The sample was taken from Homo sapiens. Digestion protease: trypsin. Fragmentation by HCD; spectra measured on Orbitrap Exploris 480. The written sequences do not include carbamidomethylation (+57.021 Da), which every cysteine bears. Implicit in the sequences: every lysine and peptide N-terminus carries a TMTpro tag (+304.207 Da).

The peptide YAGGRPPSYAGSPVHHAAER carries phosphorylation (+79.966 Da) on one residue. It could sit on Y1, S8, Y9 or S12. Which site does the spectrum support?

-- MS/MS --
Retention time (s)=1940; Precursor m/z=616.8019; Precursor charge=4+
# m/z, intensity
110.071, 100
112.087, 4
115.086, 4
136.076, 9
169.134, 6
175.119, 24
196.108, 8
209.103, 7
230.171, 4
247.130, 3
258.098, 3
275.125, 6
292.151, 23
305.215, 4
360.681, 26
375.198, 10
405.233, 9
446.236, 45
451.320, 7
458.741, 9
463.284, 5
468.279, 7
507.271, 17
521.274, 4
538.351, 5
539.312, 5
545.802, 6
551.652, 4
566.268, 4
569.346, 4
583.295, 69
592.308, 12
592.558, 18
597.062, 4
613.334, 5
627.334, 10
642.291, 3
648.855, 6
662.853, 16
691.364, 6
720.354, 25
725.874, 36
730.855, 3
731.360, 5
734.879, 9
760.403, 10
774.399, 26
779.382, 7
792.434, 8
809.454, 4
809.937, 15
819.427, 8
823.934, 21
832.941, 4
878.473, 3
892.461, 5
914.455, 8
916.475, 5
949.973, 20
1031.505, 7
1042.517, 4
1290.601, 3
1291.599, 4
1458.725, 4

With the modification at S12, the peptide reads YAGGRPPSYAGS(+79.97)PVHHAAER. A fit to b9^2+ at 627.334, b10^2+ at 662.853 and b11^2+ at 691.364 is obtained with S12 and not with Y9. On the basis of b8^2+ at 545.802, b9^2+ at 627.334 and b10^2+ at 662.853, the site that fits is S12, not S8. With the modification on S12 there is a fit to b5^2+ at 405.233, b9^2+ at 627.334 and b10^2+ at 662.853; with it on Y1 there is not.

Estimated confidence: 99%
Ion assignments: 175.119 is y1; 375.198 is y3; 446.236 is y4; 583.295 is y5; 292.151 is y5^2+; 720.354 is y6; 360.681 is y6^2+; 819.427 is y7; 916.475 is y8; 458.741 is y8^2+; 468.279 is b1; 539.312 is b2; 809.454 is b5; 405.233 is b5^2+; 545.802 is b8^2+; 627.334 is b9^2+; 662.853 is b10^2+; 691.364 is b11^2+; 566.268 is y5-17; 1042.517 is y10-98; 730.855 is y14-98^2+; 779.382 is y15-98^2+; 914.455 is y18-98^2+; 949.973 is y19-98^2+; 792.434 is b5-17; 725.874 is b12-98^2+; 774.399 is b13-98^2+; 823.934 is b14-98^2+; 892.461 is b15-98^2+; 592.308 is p-98^4+; 209.103 is internal HA; 247.130 is internal HH-28; 275.125 is internal HH; 110.071 is imm. H; 112.087 is imm. R-17; 136.076 is imm. Y; 305.215 is cleaved tag; 592.558 is p-98^4+ 13C; 731.360 is y14-98^2+ 13C